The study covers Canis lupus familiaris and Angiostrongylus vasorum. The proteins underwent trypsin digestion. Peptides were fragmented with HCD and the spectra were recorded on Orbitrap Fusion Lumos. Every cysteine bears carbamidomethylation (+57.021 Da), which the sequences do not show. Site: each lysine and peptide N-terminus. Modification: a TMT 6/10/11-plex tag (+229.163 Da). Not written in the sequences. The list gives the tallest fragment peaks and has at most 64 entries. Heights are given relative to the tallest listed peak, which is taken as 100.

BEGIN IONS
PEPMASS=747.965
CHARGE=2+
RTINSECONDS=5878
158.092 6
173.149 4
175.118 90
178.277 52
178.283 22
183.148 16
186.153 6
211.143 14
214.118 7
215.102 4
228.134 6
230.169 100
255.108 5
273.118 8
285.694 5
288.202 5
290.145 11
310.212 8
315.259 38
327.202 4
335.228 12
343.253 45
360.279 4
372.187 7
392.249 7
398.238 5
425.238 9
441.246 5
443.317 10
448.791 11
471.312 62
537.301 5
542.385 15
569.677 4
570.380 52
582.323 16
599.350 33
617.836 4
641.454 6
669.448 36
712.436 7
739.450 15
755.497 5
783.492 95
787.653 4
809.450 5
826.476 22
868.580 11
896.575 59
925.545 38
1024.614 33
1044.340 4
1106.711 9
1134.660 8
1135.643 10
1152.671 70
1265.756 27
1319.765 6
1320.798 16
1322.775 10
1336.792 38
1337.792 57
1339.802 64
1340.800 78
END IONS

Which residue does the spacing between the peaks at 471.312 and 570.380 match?
A residue mass of 99.068, that of valine (V), matches the observed gap of 99.068.

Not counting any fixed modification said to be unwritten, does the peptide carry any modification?
The answer is no.

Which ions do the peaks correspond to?
158.092 is y1-NH3, 175.118 is y1, 183.148 is int. LP-CO, 211.143 is int. LP, 214.118 is int. VN, 215.102 is int. VD, 228.134 is int. QV, 230.169 is cleaved tag, 273.118 is y2-NH3, 290.145 is y2, 310.212 is int. PIV, 315.259 is a1, 327.202 is int. QVV, 343.253 is b1, 372.187 is y3-NH3, 425.238 is int. PIVD, 441.246 is int. QVVN, 443.317 is a2, 471.312 is b2, 542.385 is a3, 570.380 is b3, 582.323 is y5-NH3, 599.350 is y5, 641.454 is a4, 669.448 is b4, 712.436 is y6, 739.450 is precursor-NH3 2+, 755.497 is a5, 783.492 is b5, 809.450 is y7-NH3, 826.476 is y7, 868.580 is a6, 896.575 is b6, 925.545 is y8, 1024.614 is y9, 1106.711 is b8, 1134.660 is y10-H2O, 1135.643 is y10-NH3, 1152.671 is y10, 1320.798 is b10

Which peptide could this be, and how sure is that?
LQVVNLPIVDR (0.99)

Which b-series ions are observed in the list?
b1, b2, b3, b4, b5, b6, b8 and b10.

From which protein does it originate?
Prothrombin (F2, A0A8C0SEK6, Canis lupus), residues 537 to 547.

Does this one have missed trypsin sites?
None.